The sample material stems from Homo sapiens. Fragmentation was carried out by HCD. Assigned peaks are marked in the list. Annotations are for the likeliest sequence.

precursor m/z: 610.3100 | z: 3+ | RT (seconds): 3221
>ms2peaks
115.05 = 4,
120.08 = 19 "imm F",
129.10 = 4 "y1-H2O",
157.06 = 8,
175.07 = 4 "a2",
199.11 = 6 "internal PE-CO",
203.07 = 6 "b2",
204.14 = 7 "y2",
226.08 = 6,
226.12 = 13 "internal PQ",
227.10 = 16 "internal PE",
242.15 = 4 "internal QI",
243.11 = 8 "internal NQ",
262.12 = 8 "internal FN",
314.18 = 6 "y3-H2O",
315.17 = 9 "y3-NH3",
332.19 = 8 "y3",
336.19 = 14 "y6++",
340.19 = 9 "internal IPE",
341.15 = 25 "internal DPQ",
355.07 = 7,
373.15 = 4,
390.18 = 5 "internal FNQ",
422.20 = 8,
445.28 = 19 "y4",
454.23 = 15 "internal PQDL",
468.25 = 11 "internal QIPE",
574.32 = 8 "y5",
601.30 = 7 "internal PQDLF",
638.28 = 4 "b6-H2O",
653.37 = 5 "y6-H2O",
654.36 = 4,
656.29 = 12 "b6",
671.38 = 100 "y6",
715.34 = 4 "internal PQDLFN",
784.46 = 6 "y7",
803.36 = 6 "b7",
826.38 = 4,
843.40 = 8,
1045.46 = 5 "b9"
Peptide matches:
#1 SDPQDLFNQIPELQGK (99%)
Modifications: none
Formula: C80H125N21O28
Calculated mass: 1827.9003 Da
Error: +4.3 ppm
Protein match: von Willebrand factor A domain-containing protein 2 (VWA2, Q5GFL6)
Species: Homo sapiens
Precursor neutral mass: 1827.908 Da
Order not fixed by the main ion series: S1-D2, P3-L6, N8-Q9, G15-K16